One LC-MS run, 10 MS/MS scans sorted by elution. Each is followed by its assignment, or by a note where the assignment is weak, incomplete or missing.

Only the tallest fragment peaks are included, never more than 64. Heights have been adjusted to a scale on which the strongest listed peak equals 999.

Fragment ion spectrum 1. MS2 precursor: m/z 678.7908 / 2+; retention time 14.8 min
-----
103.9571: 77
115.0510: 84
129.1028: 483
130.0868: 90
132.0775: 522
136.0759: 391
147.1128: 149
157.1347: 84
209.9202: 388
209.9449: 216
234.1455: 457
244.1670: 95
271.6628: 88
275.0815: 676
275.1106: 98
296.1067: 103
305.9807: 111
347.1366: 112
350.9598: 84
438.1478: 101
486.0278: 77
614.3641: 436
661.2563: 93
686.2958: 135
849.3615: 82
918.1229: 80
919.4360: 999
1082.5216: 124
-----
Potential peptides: {"NC[Carbamidomethyl]YPTKEDDSK": 0.80, "something else": 0.20}
Peak assignments: 147.1128 y1 | 234.1455 y2 | 919.4360 y8 | 1082.5216 y9 | 275.0815 b2 | 438.1478 b3 | 129.1028 y1-H2O | 130.0868 y1-NH3 | 686.2958 internal PTKEDD | 136.0759 immonium Y

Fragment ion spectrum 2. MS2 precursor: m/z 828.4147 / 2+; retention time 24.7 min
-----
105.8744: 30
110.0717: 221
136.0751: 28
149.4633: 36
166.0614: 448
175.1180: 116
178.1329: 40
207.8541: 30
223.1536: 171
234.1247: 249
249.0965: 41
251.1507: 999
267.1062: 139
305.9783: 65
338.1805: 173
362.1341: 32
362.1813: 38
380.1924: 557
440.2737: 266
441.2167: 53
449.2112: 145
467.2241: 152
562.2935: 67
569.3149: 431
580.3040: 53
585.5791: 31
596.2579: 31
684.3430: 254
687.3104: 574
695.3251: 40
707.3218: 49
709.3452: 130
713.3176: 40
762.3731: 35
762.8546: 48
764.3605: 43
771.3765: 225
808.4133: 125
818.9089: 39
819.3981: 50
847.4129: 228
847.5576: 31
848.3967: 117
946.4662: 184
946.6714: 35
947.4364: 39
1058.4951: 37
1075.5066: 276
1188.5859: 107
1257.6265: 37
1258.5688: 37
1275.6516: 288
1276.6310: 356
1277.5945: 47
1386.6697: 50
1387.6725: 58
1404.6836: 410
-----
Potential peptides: unknown

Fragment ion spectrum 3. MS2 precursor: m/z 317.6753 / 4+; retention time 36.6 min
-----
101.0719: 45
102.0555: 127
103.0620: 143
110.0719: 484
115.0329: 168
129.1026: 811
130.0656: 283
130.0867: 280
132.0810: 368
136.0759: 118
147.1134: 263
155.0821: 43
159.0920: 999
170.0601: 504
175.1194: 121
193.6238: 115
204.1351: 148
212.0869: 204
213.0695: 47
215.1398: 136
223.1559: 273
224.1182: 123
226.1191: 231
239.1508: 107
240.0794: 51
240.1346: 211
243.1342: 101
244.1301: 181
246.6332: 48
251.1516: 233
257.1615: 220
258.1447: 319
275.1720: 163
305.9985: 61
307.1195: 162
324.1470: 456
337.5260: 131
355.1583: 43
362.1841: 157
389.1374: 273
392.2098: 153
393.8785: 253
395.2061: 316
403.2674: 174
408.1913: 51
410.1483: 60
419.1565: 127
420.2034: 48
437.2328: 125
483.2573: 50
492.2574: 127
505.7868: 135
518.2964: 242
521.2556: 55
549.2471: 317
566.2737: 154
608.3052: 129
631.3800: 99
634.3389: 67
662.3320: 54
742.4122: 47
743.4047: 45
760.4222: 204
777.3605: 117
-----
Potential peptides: {"AWHIELDKQK": 0.99}
Modified residues: none
Formula: C58H90N16O16
Explained intensity: 42%
Backbone bonds with an ion: 7 of 9
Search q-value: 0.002
Source protein: Dehydrogenase (CD630_32510, Q17ZZ6)
Peak assignments: 147.1134 y1 | 275.1720 y2 | 403.2674 y3 | 518.2964 y4 | 631.3800 y5 | 760.4222 y6 | 505.7868 y8²⁺ | 337.5260 y8³⁺ | 129.1026 y1-H2O | 130.0867 y1-NH3 | 257.1615 y2-H2O | 258.1447 y2-NH3 | 193.6238 y3-NH3²⁺ | 742.4122 y6-H2O | 437.2328 internal WHI | 566.2737 internal WHIE | 101.0719 immonium Q | 102.0555 immonium E | 110.0719 immonium H | 159.0920 immonium W

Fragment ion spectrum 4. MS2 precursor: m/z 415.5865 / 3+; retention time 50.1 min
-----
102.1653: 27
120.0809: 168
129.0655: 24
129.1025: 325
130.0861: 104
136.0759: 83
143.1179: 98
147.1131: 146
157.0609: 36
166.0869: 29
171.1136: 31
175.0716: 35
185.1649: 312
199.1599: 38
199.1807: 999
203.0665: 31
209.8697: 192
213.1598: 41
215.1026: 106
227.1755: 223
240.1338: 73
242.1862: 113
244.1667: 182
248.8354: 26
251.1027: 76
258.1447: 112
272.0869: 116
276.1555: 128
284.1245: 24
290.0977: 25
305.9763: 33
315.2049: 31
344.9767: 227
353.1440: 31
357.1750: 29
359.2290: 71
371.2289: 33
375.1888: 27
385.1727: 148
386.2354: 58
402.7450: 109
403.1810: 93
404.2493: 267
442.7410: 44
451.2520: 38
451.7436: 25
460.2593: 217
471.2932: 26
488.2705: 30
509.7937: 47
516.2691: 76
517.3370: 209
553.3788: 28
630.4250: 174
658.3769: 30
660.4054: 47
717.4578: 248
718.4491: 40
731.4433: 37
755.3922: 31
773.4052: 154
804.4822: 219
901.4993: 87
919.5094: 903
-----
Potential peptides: unidentified

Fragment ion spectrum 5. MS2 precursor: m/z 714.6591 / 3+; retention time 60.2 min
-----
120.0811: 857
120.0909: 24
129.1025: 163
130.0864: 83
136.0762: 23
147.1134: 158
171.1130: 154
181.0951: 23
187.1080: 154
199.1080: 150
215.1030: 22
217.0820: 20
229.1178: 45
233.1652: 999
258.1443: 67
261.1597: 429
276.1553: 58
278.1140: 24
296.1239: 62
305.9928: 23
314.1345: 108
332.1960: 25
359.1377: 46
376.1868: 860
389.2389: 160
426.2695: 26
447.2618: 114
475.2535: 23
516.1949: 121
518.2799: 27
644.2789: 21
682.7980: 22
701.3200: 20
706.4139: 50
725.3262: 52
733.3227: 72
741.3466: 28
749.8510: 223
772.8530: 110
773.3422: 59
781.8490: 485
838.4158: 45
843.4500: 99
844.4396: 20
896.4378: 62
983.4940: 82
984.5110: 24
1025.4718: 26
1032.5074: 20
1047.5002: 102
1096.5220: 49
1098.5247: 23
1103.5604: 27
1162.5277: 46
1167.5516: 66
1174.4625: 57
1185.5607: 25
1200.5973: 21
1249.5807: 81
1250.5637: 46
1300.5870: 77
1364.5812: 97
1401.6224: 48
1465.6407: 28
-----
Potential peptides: not identified

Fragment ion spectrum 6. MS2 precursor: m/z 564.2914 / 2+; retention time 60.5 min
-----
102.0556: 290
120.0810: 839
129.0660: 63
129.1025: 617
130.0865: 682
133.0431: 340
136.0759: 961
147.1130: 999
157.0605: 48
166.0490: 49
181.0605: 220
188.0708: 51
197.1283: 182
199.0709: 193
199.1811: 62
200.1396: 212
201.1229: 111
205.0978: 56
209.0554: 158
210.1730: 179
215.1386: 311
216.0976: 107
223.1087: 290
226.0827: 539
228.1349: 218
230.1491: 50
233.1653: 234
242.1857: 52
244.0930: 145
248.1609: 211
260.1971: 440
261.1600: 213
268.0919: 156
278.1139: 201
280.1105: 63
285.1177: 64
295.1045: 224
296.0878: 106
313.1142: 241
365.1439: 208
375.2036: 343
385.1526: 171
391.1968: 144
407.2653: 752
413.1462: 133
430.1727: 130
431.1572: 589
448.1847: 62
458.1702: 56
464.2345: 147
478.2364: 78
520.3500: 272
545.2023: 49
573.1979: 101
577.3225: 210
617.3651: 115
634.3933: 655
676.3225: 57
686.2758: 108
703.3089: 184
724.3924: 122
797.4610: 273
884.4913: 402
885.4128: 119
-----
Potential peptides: {"ENSYNIFIK": 0.99}
Modified residues: none
Formula: C52H78N12O16
Explained intensity: 66%
Backbone bonds with an ion: 7 of 8
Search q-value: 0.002
Source protein: 3-dehydroquinate synthase (aroB, Q187E4)
Peak assignments: 147.1130 y1 | 260.1971 y2 | 407.2653 y3 | 520.3500 y4 | 634.3933 y5 | 797.4610 y6 | 884.4913 y7 | 244.0930 b2 | 129.1025 y1-H2O | 130.0865 y1-NH3 | 242.1857 y2-H2O | 617.3651 y5-NH3 | 226.0827 b2-H2O | 313.1142 b3-H2O | 703.3089 b6-H2O | 102.0556 a1 | 216.0976 a2 | 200.1396 internal NI-CO | 228.1349 internal NI | 233.1653 internal IF-CO | 261.1600 internal IF | 278.1139 internal YN | 365.1439 internal NSY | 375.2036 internal NIF | 391.1968 internal YNI | 120.0810 immonium F | 136.0759 immonium Y

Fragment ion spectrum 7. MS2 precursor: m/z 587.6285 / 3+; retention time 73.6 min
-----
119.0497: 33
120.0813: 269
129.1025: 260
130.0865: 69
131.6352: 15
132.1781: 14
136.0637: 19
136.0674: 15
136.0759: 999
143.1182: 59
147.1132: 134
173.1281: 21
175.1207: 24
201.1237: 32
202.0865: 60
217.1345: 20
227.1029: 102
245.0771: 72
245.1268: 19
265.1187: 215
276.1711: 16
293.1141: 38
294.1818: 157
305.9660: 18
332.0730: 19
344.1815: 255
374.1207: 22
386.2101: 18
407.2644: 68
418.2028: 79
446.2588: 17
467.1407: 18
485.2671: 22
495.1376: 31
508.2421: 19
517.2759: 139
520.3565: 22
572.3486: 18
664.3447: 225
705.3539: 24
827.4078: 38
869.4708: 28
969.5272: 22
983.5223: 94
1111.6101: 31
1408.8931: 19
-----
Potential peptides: {"YEDEIKNSDFIIFK": 0.98}
Modified residues: none
Formula: C82H121N17O26
Explained intensity: 64%
Backbone bonds with an ion: 8 of 13
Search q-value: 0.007
Source protein: Enzyme, cyclase family (CD630_19700, Q187T1)
Peak assignments: 147.1132 y1 | 294.1818 y2 | 407.2644 y3 | 520.3565 y4 | 869.4708 y7 | 983.5223 y8 | 1111.6101 y9 | 293.1141 b2 | 129.1025 y1-H2O | 130.0865 y1-NH3 | 276.1711 y2-H2O | 265.1187 a2 | 245.0771 internal ED | 374.1207 internal EDE | 120.0813 immonium F | 136.0759 immonium Y

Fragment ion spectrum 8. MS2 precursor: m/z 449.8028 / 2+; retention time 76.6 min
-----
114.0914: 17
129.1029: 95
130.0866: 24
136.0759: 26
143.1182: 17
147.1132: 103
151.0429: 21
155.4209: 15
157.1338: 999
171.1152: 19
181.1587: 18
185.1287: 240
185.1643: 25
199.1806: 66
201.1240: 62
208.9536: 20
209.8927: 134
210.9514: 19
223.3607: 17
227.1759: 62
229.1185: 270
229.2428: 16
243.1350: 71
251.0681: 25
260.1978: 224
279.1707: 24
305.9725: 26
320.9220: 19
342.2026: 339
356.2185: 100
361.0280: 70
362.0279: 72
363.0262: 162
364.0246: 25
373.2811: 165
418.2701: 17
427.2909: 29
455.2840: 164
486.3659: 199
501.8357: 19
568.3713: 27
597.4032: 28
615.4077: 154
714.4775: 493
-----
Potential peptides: {"AIVEILLK": 0.98}
Modified residues: none
Formula: C43H79N9O11
Explained intensity: 81%
Backbone bonds with an ion: 6 of 7
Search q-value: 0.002
Source protein: Transcriptional regulator, Fur family (fur, Q18BE9)
Peak assignments: 147.1132 y1 | 260.1978 y2 | 373.2811 y3 | 486.3659 y4 | 615.4077 y5 | 714.4775 y6 | 185.1287 b2 | 129.1029 y1-H2O | 130.0866 y1-NH3 | 597.4032 y5-H2O | 157.1338 a2 | 199.1806 internal IL-CO | 201.1240 internal VE-CO | 227.1759 internal IL | 229.1185 internal VE | 243.1350 internal EI | 342.2026 internal IVE | 356.2185 internal EIL | 455.2840 internal IVEI

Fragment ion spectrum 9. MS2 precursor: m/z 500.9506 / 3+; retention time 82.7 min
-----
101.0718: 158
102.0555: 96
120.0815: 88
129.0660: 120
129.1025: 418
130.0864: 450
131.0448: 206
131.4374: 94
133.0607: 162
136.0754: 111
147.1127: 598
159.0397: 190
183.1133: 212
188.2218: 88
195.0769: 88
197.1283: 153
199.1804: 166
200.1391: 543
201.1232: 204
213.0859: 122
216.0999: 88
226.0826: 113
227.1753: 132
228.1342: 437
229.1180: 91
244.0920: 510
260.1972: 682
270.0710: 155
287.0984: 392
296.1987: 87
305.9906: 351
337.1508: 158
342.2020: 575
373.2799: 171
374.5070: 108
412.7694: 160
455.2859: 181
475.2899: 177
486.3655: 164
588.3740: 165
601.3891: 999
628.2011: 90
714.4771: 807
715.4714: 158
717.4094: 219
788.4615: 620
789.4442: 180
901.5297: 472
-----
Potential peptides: unassigned

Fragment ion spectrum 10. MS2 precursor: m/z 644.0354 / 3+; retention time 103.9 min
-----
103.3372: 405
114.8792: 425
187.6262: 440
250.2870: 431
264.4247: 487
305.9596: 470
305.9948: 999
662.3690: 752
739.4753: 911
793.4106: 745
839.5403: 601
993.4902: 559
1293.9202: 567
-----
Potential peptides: {"LKGLEVVVVEAMDSILSK": 0.60, "something else": 0.40}
Peak assignments: 662.3690 y6 | 793.4106 y7 | 993.4902 y9 | 739.4753 b7

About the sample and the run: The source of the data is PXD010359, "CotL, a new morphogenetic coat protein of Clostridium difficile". Organism of origin: Clostridioides difficile 630. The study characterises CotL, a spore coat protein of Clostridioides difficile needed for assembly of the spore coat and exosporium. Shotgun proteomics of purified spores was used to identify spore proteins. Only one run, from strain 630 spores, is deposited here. Recorded for this sample: strain: 630; material: spores; extract: total spore proteins, urea 8 M. Digest: trypsin. Fragmentation by HCD; spectra measured on Q Exactive HF.